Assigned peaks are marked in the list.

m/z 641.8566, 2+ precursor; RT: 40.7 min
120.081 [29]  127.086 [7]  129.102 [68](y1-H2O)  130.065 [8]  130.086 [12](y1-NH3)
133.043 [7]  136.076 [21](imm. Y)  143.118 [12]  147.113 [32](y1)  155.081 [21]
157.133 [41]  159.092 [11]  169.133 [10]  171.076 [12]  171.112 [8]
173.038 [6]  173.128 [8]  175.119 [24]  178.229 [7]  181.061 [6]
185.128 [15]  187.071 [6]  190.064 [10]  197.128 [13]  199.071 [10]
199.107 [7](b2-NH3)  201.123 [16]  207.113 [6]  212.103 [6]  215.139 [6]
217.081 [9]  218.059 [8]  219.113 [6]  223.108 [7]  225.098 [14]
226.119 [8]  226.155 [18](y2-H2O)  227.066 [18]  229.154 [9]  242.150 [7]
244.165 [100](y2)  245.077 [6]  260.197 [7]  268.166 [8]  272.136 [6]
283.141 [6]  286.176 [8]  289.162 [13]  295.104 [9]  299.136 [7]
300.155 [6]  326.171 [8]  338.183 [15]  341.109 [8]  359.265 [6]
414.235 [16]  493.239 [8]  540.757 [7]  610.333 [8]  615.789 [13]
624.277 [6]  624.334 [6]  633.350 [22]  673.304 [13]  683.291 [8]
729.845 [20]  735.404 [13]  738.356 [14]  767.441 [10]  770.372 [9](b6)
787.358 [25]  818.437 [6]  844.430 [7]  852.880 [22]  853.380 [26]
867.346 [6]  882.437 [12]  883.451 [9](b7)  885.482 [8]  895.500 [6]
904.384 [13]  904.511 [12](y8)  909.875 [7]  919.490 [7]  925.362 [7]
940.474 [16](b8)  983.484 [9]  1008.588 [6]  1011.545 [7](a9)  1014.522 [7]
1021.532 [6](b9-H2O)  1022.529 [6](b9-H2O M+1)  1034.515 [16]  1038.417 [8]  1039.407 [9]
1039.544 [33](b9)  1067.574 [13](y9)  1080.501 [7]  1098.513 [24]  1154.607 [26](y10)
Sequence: KSYYDILGVPK (prob. 99%)
PTMs: none
Chemical formula: C61H95N13O17
Matched intensity: 31%
From protein: DnaJ homolog subfamily B member 9 (DNAJB9, Q9UBS3)
Organism: Homo sapiens
Peptide ends: one end was not made by the enzyme

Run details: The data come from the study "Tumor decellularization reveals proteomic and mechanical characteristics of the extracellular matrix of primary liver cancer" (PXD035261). Organism: Homo sapiens. Protein digestion was performed with trypsin. How were the spectra acquired? On Orbitrap Fusion Lumos, using HCD.